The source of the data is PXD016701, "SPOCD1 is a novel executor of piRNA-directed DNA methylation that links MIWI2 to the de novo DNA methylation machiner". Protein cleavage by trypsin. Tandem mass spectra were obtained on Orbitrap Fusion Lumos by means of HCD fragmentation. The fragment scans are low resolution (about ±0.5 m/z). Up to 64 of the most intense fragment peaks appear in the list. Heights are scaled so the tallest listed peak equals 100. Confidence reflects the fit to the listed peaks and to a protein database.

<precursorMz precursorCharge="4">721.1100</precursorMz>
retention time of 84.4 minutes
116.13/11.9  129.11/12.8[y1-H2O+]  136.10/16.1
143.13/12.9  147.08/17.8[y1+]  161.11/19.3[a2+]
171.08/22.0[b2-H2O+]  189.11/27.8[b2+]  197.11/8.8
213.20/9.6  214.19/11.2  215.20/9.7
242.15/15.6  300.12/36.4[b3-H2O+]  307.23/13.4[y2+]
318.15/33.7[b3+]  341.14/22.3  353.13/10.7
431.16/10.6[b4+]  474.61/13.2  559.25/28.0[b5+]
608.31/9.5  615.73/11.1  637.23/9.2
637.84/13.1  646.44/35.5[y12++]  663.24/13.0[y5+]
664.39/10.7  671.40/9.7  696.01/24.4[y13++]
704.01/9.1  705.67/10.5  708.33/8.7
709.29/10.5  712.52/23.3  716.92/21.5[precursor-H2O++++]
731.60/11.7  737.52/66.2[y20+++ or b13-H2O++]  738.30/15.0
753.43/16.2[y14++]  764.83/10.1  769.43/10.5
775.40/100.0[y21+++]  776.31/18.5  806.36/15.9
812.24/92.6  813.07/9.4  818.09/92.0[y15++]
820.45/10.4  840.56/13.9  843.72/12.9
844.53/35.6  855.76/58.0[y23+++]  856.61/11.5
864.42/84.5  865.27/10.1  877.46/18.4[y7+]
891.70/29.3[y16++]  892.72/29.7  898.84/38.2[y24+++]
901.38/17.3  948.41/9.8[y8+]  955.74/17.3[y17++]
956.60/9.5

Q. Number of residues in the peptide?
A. 26 residues in total.

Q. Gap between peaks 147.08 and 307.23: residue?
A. With a residue mass of 160.03, cysteine (C) with carbamidomethylation matches the gap of 160.15.

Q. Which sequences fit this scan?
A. STELQISNVKFEDVGGNDATLKEVC(+57.02)K
Confidence: firm, 99%

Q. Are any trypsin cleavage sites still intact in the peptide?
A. Cleavage was missed after K10 and K22, for a total of 2.

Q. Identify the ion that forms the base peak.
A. m/z 775.40 is labelled y21+++, which refers to the last 21 residues (ISNVKFEDVGGNDATLKEVCK), charge 3+.

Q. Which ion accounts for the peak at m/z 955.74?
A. The signal at m/z 955.74 corresponds to y17++, namely the last 17 residues (KFEDVGGNDATLKEVCK), charge 2+.